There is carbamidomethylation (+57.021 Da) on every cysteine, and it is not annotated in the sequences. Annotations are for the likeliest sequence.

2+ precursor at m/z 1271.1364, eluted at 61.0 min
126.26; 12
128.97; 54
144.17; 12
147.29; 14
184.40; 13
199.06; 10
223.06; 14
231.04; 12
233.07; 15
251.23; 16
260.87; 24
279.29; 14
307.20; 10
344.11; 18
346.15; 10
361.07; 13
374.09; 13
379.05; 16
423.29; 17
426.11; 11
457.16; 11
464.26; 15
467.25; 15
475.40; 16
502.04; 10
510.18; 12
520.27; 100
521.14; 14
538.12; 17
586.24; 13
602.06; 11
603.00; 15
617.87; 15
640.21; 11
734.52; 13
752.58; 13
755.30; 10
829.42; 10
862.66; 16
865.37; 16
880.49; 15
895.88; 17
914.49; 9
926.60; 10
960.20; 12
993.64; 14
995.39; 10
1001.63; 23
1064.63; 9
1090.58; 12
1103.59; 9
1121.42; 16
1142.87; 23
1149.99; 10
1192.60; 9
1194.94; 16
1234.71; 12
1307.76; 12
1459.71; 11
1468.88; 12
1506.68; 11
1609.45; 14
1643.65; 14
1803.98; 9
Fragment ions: 147.29 = y1; 423.29 = y3; 520.27 = y4; 993.64 = y9; 1121.42 = y10; 1234.71 = y11; 617.87 = y11(2+); 960.20 = y17(2+); 379.05 = b3; 752.58 = b6; 880.49 = b7; 1307.76 = b11; 128.97 = y1-H2O; 1459.71 = y13-NH3; 361.07 = b3-H2O; 475.40 = b4-NH3; 734.52 = b6-H2O; 464.26 = a4; 521.14 = y4 isotope
Sequence: KHIIMEQGQEILQGDEGDPYLK - high, 99%
Elemental formula: C111H177N29O37S; Explained intensity: 40%; Cleavages seen: 10 of 21; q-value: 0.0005; Protein match: Cofilin-1 (cfl1, Q6TH32); Residues: 46-67; Organism: Danio rerio; Residues the ladder does not order: K1-I3, I4-M5, G8-I11, G14-D18, Y20-L21

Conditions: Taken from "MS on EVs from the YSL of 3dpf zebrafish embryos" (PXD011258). Taxonomy: Danio rerio. Embryos dissociated with collagenase I; exosomes isolated from supernatant by ultracentrifugation; GFP-trap enrichment; nanoLC C18 100 min gradient on Orbitrap Fusion, HCD with ion trap MS2. Proteins were proteolysed with trypsin. Fragmentation was carried out by HCD, with LTQ Orbitrap as the instrument. MS2 resolution: low (0.5 m/z tolerance).